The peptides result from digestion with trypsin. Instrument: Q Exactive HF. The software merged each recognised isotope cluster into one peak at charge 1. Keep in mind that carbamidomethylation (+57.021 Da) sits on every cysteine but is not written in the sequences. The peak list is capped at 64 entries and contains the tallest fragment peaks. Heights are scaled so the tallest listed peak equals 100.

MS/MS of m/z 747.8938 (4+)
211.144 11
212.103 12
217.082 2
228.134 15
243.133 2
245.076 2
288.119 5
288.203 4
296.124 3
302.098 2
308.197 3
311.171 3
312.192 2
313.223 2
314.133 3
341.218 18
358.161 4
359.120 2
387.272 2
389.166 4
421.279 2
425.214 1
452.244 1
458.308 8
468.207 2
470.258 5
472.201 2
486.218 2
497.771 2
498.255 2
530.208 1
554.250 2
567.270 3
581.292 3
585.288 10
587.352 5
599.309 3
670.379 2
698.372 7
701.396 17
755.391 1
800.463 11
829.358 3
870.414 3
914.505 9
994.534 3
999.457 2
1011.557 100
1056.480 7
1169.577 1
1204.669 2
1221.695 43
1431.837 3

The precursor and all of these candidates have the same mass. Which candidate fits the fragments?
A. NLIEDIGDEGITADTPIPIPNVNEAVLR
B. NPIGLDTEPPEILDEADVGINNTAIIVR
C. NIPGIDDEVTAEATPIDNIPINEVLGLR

A
Ion types: b and y; matched: 20 for A, 2 for B and 4 for C.

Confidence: 99%
Identified fragments: y2 (288.203); y3 (387.272); y4 (458.308); y5 (587.352); y6 (701.396); y7 (800.463); y8 (914.505); y9 (1011.557); y11 (1221.695); y13 (1431.837); b2 (228.134); b3 (341.218); b4 (470.258); b5 (585.288); b6 (698.372); b7 (755.391); b8 (870.414); b9 (999.457); b10 (1056.480); b11 (1169.577); y9-17 (994.534); y9-17^2 (497.771); y11-17 (1204.669); a3 (313.223); a6 (670.379); internal PI (211.144); internal PN (212.103); internal DT (217.082); internal IE (243.133); internal ED (245.076); internal TAD (288.119); internal DTP-18 (296.124); internal GDE (302.098); internal PIP (308.197); internal PNV (311.171); internal TPI (312.192); internal DTP (314.133); internal IED (358.161); internal GDEG (359.120); internal TADT (389.166); internal PIPI (421.279); internal PNVN (425.214)